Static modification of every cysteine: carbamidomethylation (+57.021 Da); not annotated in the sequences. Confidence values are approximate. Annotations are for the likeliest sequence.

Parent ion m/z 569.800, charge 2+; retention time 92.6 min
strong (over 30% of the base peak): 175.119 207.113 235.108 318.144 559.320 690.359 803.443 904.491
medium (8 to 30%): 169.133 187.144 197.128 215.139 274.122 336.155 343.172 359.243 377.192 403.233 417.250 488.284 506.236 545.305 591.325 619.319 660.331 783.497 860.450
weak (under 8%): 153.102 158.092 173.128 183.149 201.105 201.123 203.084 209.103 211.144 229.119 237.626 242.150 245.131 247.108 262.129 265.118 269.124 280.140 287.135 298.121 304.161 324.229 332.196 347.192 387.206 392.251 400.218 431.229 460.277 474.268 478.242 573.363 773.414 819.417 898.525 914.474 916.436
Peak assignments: 175.119 is y1, 304.161 is y2, 488.284 is y4, 559.320 is y5, 690.359 is y6, 803.443 is y7, 904.491 is y8, 235.108 is b2, 336.155 is b3, 158.092 is y1-NH3, 287.135 is y2-NH3, 400.218 is y3-NH3, 318.144 is b3-H2O, 431.229 is b4-H2O, 207.113 is a2, 187.144 is int. TL-CO, 197.128 is int. TL-H2O, 203.084 is int. MA, 215.139 is int. TL, 245.131 is int. LM, 247.108 is int. YT-H2O, 265.118 is int. YT, 274.122 is int. MAA, 387.206 is int. LMAA
Ranked matches:
* AYTLMAAIER (confident)
Modifications: none; Molecular formula: C50H83N13O15S; Intensity explained: 65%; Backbone bonds with an ion: 7 of 9; Species: Ruegeria pomeroyi; Precursor neutral mass: 1137.585 Da
Another precursor seems to contribute: GALDPILIAEK, 2+, precursor 570.34. Ions: 242.150 is b3, 347.192 is y3, 460.277 is y4, 573.363 is y5, 783.497 is y7, 898.525 is y8

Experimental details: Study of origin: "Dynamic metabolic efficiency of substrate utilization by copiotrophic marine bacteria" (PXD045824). Species listed for the study: Alteromonas macleodii and Ruegeria pomeroyi DSS-3. Proteins were digested with trypsin. The mass spectrometer was Orbitrap Fusion.